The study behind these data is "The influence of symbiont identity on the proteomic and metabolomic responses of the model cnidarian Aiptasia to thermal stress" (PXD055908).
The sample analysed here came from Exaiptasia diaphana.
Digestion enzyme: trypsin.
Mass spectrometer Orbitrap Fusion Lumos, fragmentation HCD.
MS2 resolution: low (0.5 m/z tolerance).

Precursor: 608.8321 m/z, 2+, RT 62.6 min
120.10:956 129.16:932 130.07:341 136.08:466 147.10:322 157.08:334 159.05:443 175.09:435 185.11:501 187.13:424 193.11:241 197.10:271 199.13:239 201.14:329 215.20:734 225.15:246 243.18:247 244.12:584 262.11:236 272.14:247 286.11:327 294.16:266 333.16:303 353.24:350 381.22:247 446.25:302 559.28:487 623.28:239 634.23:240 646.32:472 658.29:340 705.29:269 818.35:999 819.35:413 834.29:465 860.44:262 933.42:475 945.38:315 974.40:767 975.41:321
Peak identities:
ion	m/z
y1+ +R	175.09
y3+ +SA	333.16
y4+ +I	446.25
y5+ +L	559.28
y6+ +S	646.32
y7+ +D[+57.0215]	818.35
y9+ +GV	974.40
b2+ +EL	243.18
b6+	658.29
y1-H2O+	157.08
b2-H2O+	225.15
b4-H2O+	381.22
a2+	215.20
a3+	272.14
y7+ iso1	819.35
y9+ iso1	975.41
ID: ELGVD[+57.0215]SLISAR
Assignment confidence: 0.75
Measured neutral mass: 1215.650 Da